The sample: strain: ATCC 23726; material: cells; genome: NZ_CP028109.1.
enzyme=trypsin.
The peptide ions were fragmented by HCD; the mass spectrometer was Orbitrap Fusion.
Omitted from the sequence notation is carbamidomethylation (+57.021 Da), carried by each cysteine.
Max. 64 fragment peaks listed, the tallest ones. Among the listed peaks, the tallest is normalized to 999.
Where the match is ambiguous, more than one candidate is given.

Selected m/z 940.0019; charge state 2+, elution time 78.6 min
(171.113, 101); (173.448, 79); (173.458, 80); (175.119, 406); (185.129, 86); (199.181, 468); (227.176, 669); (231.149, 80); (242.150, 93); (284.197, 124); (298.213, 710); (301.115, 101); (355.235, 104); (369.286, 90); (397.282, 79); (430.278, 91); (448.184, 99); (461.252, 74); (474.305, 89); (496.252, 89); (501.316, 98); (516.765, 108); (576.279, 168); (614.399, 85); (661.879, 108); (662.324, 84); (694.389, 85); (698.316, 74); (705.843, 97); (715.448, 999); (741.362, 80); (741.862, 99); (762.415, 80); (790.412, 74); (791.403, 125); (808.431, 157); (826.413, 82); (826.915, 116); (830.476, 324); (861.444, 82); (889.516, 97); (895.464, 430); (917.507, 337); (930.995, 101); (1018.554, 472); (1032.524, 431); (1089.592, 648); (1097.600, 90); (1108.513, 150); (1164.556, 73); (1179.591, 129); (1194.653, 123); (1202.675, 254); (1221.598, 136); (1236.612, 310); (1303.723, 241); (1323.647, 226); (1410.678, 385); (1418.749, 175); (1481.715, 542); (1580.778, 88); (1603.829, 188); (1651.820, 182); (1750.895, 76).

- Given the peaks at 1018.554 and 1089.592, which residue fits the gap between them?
  Gap: 71.038 | Match: alanine (A) | Residue mass: 71.037

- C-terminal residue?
  Arginine, R.

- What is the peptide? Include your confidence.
  KFGGADTLATSN[Deamidated]TIAAAIR
Reliability: almost certain, 99%

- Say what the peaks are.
  175.119: y1, 301.115: int(GGAD), 430.278: y4, 461.252: b5, 501.316: y5, 576.279: b6, 614.399: y6, 715.448: y7, 762.415: a8, 790.412: b8, 830.476: y8, 861.444: b9, 917.507: y9, 930.995: parent-H2O^2+, 1018.554: y10, 1089.592: y11, 1164.556: b12, 1202.675: y12, 1303.723: y13, 1418.749: y14, 1603.829: y17, 1750.895: y18

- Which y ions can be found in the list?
  y1, y4, y5, y6, y7, y8, y9, y10, y11, y12, y13, y14, y17 and y18.

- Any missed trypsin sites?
  1, on the C-terminal side of K1.

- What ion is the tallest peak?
  For m/z 715.448, the assignment is y7: the last 7 residues (TIAAAIR), charge 1+.